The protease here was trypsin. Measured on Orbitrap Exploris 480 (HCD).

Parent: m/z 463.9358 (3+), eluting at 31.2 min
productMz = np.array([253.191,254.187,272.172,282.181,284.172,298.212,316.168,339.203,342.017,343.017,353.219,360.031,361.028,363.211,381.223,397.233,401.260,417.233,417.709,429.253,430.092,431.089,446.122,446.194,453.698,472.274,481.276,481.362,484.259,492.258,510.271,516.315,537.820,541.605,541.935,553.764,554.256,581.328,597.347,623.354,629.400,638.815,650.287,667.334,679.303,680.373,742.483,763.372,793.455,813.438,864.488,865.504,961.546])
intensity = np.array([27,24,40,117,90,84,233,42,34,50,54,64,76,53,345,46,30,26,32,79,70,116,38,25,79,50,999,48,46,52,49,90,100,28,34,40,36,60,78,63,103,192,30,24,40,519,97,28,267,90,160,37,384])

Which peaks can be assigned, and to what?
int ALP	282.181
y2	284.172
int LAL	298.212
b3	316.168
int PALG	339.203
int ALPA	353.219
y3-H2O	363.211
y3	381.223
y7²⁺	397.233
a4	401.260
b4	429.253
y9-H2O²⁺	472.274
y9²⁺	481.276
y4-H2O	492.258
y4	510.271
y10²⁺	537.820
int PALGLE	581.328
b6	597.347
y5	623.354
y6	680.373
y7	793.455
y8	864.488
y9	961.546

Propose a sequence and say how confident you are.
1. MLALPALGLEPHK: 99%

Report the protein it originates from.
Adventurous gliding motility protein AgmK (agmK, Q1D2V1), residues 3316 to 3328.

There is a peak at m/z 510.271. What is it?
m/z 510.271 = y4; the last 4 residues (EPHK), charge 1+.

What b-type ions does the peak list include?
b3, b4 and b6.